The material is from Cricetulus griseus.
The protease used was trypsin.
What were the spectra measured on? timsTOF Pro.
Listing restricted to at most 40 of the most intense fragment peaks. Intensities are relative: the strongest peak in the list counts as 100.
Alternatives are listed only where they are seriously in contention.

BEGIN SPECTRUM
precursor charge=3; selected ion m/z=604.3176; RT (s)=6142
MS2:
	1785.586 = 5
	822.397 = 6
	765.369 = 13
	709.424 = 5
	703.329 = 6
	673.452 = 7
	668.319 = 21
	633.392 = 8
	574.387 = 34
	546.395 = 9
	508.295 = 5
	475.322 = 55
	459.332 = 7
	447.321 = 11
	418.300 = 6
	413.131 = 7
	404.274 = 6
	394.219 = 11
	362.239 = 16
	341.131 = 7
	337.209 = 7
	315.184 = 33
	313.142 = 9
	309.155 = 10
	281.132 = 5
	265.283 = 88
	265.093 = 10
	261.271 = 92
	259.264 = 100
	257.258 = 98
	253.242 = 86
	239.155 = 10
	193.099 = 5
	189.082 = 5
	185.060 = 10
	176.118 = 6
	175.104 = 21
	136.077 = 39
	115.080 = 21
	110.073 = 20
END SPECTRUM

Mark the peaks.
508.295  y4+
668.319  y5+
765.369  y6+
822.397  y7+
362.239  b1+
475.322  b2+
574.387  b3+
673.452  b4+
447.321  a2+
546.395  a3+
136.077  immonium Y

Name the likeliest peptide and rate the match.
(tmtpro)-GLVVSDNGPC(cam)LGYR
Match confidence: near certain
Close rivals: none close

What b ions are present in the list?
b1, b2, b3 and b4.

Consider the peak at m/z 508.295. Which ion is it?
m/z 508.295 = y4+; the last 4 residues (LGYR), charge 1+.

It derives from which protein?
Long-chain-fatty-acid--CoA ligase (Acsl5, A0A8C2MK35), residues 84 to 97.

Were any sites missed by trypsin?
There are none.